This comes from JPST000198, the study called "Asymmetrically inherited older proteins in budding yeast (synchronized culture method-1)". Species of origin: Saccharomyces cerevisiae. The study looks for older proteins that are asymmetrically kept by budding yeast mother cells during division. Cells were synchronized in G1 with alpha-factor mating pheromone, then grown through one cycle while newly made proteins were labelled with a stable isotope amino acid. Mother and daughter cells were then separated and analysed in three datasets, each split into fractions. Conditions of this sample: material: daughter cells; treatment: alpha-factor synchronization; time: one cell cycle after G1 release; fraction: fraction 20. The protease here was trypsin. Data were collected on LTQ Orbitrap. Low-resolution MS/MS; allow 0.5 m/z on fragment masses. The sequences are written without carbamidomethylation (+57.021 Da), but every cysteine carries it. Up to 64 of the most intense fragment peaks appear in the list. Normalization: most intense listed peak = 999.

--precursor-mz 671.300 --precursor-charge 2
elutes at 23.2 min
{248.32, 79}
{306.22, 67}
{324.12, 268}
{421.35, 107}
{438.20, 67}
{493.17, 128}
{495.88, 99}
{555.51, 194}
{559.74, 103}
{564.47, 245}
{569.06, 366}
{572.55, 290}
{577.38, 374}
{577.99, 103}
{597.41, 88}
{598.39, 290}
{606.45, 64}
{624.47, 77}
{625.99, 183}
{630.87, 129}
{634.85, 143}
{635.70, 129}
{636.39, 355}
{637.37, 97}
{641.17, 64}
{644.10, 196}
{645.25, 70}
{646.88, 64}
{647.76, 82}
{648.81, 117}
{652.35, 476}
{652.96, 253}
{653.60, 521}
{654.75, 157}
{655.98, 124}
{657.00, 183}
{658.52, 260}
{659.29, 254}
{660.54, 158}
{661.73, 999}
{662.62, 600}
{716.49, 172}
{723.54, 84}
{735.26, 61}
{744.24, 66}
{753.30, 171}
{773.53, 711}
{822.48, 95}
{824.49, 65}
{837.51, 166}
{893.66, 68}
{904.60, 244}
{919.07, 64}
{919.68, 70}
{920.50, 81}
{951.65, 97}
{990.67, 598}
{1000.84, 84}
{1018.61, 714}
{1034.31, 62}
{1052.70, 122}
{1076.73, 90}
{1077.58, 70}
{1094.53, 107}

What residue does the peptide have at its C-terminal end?
That is lysine (K).

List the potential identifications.
YCNMGGSPNITK
Conf.: 99%
Alternatives: none

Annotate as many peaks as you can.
{"248.32": "y2", "572.55": "y5", "716.49": "y7", "773.53": "y8", "904.60": "y9", "1018.61": "y10", "324.12": "b2", "438.20": "b3", "569.06": "b4", "1094.53": "b10", "306.22": "b2-H2O", "421.35": "b3-NH3", "753.30": "b7-NH3", "598.39": "a5"}